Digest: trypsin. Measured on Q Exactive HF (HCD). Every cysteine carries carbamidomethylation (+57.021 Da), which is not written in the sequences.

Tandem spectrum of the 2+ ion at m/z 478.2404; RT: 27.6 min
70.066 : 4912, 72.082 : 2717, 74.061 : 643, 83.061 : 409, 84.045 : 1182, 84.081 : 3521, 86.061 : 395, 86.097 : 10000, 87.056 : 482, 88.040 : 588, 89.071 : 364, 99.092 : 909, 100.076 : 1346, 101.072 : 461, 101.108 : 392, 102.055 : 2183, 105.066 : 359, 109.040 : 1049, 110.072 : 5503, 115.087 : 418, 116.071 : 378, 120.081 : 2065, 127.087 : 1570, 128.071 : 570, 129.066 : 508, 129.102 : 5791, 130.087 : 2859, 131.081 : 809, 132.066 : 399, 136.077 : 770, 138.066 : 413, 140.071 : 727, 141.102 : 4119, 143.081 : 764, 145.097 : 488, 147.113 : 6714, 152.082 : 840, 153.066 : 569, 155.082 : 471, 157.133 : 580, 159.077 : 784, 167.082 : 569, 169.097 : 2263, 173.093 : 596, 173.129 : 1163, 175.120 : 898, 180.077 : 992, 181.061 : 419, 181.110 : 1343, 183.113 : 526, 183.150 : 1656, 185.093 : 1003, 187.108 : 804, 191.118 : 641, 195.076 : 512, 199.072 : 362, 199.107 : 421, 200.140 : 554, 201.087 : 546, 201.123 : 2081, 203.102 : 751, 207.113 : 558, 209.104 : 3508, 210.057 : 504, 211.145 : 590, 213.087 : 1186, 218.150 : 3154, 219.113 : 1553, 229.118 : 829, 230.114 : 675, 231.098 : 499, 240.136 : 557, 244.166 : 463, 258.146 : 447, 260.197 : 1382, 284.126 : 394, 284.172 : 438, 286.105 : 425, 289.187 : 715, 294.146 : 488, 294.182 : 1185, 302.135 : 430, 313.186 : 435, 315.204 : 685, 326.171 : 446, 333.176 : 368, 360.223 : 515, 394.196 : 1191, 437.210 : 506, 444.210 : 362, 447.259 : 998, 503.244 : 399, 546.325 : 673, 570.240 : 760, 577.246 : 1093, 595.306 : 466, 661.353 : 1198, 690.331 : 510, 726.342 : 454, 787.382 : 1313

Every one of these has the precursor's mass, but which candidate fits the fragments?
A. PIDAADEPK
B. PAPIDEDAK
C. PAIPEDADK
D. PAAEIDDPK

B (PAPIDEDAK). b and y ions matched in the spectrum: 4 for A, 8 for B, 6 for C and 6 for D.

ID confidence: very high
Peak labels: 70.066 imm. P, 84.045 imm. E-H2O, 84.081 imm. K-NH3, 86.097 imm. L/I, 88.040 imm. D, 101.108 imm. K, 102.055 imm. E, 129.102 y1-H2O, 130.087 y1-NH3, 141.102 a2, 147.113 y1, 169.097 b2, 200.140 y2-H2O, 201.123 y2-NH3, 218.150 y2, 326.171 int(PID), 333.176 y3, 394.196 y7++, 444.210 y4-H2O, 570.240 int(PIDED), 577.246 y5, 690.331 y6, 787.382 y7